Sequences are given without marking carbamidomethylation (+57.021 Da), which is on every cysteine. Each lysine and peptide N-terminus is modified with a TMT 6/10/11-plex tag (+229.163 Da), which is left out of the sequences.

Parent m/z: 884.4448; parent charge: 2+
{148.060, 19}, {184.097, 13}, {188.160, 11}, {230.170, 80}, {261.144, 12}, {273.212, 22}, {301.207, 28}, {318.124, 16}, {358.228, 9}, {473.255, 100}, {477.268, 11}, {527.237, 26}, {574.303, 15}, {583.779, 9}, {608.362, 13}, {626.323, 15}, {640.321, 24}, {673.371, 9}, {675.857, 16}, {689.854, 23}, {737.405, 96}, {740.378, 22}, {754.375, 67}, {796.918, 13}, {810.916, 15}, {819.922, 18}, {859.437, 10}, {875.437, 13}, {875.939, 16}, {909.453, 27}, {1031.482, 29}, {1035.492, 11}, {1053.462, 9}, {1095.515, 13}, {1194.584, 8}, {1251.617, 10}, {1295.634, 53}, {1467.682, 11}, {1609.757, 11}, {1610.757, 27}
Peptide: AGDTVGEGDLLVELE plus a sodium ion in place of a proton (+21.982 Da), site not determined
Confidence: very likely, 90%
Runners-up: nothing close
Source protein: Propionyl-CoA carboxylase alpha chain, mitochondrial (Pcca, Q91ZA3); Protein positions: 710-724; Taxon: Mus musculus
Fragment annotation: 148.060 is y1, 230.170 is whole tag, 261.144 is y2, 273.212 is a1, 301.207 is b1, 358.228 is b2, 473.255 is b3, 477.268 is int(LLVE(+21.98)), 574.303 is b4, 673.371 is b5, 737.405 is y6, 859.437 is b7, 875.437 is parent-H2O++, 875.939 is parent-H2O++ 13C, 909.453 is y8, 1031.482 is b9, 1095.515 is y10, 1194.584 is y11, 1295.634 is y12, 1467.682 is y14

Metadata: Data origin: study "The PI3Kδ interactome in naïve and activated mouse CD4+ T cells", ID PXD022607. Source organism: Mus musculus. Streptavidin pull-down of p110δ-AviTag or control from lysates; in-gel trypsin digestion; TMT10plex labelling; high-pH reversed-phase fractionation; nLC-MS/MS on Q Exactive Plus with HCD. Conditions of this sample: material: CD4+ T cell blasts; extract: streptavidin affinity purification; mixed: p110δ-AviTag vs control pull-down, unstimulated vs TCR-stimulated. Proteins were cut into peptides with trypsin. Acquired on Q Exactive Plus with HCD.